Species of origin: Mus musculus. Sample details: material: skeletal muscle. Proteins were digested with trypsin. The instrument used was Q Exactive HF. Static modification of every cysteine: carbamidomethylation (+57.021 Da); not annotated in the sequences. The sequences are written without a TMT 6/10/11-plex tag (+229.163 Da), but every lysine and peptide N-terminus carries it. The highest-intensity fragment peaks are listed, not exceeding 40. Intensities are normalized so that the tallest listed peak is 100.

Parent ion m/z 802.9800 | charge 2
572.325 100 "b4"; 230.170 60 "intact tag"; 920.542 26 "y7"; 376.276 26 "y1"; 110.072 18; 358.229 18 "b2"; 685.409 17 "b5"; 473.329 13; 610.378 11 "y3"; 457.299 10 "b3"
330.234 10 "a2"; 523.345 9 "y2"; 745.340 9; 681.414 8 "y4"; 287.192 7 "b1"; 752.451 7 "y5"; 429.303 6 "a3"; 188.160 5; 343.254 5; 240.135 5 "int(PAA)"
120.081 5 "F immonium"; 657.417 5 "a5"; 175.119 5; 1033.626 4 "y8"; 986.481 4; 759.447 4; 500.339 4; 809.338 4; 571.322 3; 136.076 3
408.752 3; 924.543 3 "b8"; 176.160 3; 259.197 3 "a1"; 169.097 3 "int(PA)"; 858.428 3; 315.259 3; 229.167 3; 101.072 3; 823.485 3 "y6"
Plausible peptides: {"GAVDIPAAASFK": "99%"}
Modified residues: only the fixed ones; Monoisotopic mass: 1603.9339 Da; Precursor error: +7.2 ppm; Explained intensity: 78%; Backbone bonds with an ion: 11 of 11; Source protein: Bifunctional purine biosynthesis protein ATIC (Atic, Q9CWJ9); Taxon: Mus musculus; Order not shown by the fragments: none